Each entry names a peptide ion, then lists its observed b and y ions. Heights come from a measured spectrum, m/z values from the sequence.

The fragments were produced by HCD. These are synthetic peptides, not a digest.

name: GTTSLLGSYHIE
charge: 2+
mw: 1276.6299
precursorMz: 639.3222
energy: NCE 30
mz_array: [705.320,818.404,398.203,931.488,1018.520,648.299,460.240,561.267,148.060,159.076,261.145,347.156,1119.568,573.324,260.124,1017.500,466.248]
intensity_array: [100,82,34,22,19,15,8,8,7,7,6,6,6,3,2,2,1]
ann: ["y6","y7","y3","y8","y9","y5","b5","y4","y1","b2","y2","b4","y10","b6","b3","b10","y8++"]

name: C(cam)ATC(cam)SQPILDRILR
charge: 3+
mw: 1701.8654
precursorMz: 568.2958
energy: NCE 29
mz_array: [736.406,685.882,605.867,498.322,771.925,232.075,333.123,175.119,279.198,557.388]
intensity_array: [100,36,30,18,18,14,9,5,4,4]
ann: ["y12++","y11++","y10++","y8++","y13++","b2","b3","y1","y4++","y4"]

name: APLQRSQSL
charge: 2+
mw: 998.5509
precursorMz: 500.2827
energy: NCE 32
mz_array: [831.468,718.384,464.764,169.097,928.521,219.134,590.326,781.432,132.102,566.341,868.464,282.181,391.219,434.735,653.373,347.193,410.240,416.238]
intensity_array: [100,74,68,27,21,19,18,14,9,5,5,4,4,4,4,2,2,1]
ann: ["y7","y6","y8++","b2","y8","y2","y5","b7","y1","b5","b8","b3","b7++","b8++","b6","y3","b4","y7++"]

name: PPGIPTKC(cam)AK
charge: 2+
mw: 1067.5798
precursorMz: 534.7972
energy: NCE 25
mz_array: [486.271,704.376,365.218,971.534,874.482]
intensity_array: [100,50,29,14,7]
ann: ["y9++","y6","b4","y9","y8"]

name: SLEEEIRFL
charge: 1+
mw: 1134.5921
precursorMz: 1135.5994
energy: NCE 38
mz_array: [201.123,548.355,459.209,330.166,435.271,857.436,588.251,806.441,677.398,279.170,701.335]
intensity_array: [100,96,79,62,58,51,45,40,37,21,15]
ann: ["b2","y4","b4","b3","y3","b7","b5","y6","y5","y2","b6"]

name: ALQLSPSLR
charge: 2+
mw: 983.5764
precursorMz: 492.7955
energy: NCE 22
mz_array: [400.735,559.320,313.187,672.404,472.288,185.128,800.462,426.271,513.303,457.277,236.648,280.164,175.119,375.235]
intensity_array: [100,80,78,73,62,44,34,21,15,12,10,8,3,3]
ann: ["y7++","y5","b3","y6","y4","b2","y7","b4","b5","y8++","y4++","y5++","y1","y3"]

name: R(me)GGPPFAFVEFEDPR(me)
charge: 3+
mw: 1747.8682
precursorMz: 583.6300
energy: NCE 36
mz_array: [286.187,697.378,844.446,626.341,806.368,189.135,285.167,677.325,240.140,349.193,382.220,905.436,1072.557,191.614,313.674,530.257,943.515,401.214,1052.505]
intensity_array: [100,37,22,16,9,7,7,7,6,6,4,4,3,2,2,2,2,1,1]
ann: ["y2","b7","b8","b6","y6","y1","b3","y5","b5++","b7++","b4","y7","b10","b4++","b6++","y4","b9","y3","y8"]

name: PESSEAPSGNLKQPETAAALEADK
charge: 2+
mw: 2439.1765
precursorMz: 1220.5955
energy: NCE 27
mz_array: [1115.558,601.246,1147.543,1325.633,462.219,920.476,955.995,1107.548,1197.575,1243.616,1839.945,333.177,575.304,717.378]
intensity_array: [100,67,50,50,33,33,33,33,33,33,33,17,17,17]
ann: ["y11","b6","b23++","b13","y4","y18++","y19++","y22++","b12","y12","y18","y3","y5","y7"]